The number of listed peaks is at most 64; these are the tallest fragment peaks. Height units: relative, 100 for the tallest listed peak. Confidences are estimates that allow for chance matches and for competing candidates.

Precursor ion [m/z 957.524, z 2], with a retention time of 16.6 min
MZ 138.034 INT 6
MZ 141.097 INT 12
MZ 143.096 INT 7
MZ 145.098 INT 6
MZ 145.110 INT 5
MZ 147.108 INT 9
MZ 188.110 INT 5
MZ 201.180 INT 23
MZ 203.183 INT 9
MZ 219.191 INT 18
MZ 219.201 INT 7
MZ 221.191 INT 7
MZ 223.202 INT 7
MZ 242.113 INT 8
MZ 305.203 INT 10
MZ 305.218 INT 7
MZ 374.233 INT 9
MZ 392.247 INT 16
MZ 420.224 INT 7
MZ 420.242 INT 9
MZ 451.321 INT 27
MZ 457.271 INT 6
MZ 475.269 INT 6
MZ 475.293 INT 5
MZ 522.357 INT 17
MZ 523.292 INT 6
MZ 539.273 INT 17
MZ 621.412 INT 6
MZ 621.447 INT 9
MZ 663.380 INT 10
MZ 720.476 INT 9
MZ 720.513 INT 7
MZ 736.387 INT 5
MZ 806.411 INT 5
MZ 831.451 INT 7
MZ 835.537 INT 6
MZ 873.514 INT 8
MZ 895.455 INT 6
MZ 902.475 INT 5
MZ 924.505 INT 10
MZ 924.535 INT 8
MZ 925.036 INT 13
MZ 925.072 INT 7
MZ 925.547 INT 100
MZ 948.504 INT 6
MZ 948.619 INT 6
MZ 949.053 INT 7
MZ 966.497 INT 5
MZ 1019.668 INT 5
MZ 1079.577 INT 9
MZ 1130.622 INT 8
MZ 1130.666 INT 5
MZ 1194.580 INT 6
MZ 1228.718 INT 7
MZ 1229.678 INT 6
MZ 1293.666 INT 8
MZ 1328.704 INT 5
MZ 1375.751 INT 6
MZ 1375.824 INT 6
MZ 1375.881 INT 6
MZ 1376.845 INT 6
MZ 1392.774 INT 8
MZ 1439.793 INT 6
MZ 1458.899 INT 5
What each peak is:
* 451.321 = y1
* 522.357 = y2
* 621.412 = y3
* 835.537 = y5
* 948.619 = y6
* 1375.824 = y11
* 392.247 = b1
* 539.273 = b2
* 895.455 = b6
* 966.497 = b7
* 1079.577 = b8
* 1194.580 = b9
* 1293.666 = b10
* 806.411 = b5-H2O
* 831.451 = b6-CH4SO
* 1229.678 = b10-CH4SO
* 925.547 = precursor-CH4SO^2
* 949.053 = precursor-NH3^2
Candidate: (+304.21)-SM(+15.99)PTSAALDVVAK(+304.21)
Confidence in the match: 0.99
Next best: none in contention
Modified residues: an iTRAQ 8-plex tag on the N-terminus, oxidation on M2 and an iTRAQ 8-plex tag on K13 | Molecular formula: C69[13C]14H144N20[15N]2O26S | Backbone bonds with an ion: 9 of 12 | From protein: phosphoglucomutase (alpha-D-glucose-1,6-bisphosphate-dependent) (Ahy_A05g022320, A0A444Z2W0) | Protein's organism: Arachis hypogaea | Order taken from the database: P3-A6

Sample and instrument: Species: Arachis hypogaea. Sample details: run type: fraction series; material: shell; extract: high-pH reversed-phase peptide fraction; itraq channels: mixed treatment conditions. Proteolysis: trypsin. The data come from TripleTOF 5600.